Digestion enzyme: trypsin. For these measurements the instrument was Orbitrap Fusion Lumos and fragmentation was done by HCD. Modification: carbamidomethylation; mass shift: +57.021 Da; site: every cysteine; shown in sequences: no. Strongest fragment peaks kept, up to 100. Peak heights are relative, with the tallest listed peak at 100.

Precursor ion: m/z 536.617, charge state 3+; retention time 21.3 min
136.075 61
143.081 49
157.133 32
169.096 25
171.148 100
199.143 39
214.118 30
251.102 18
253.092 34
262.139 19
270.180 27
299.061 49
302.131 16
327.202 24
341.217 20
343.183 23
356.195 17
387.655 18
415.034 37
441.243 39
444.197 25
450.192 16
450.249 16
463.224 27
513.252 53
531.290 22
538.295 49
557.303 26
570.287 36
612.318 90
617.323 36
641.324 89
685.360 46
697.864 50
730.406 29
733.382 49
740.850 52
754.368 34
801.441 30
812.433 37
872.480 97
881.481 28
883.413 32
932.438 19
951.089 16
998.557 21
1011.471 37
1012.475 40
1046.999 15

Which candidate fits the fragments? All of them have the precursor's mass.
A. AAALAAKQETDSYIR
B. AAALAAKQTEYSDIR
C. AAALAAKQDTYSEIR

Answer: A
The matched b and y ions number 11 for A, 9 for B and 9 for C.

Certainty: 0.99
Assigned peaks:
  136.075 imm Y
  143.081 b2
  214.118 b3
  327.202 b4
  538.295 y4
  570.287 y9^2+
  641.324 y11^2+
  697.864 y12^2+
  733.382 y13^2+
  754.368 y6
  883.413 y7
  1011.471 y8
  1012.475 y8 isotope
Probable second peptide in the scan: RSEIAQLTVVGSHGR (3+), giving y5 513.252, b5 557.303, y6 612.318, b6 685.360, y8 812.433, b9 998.557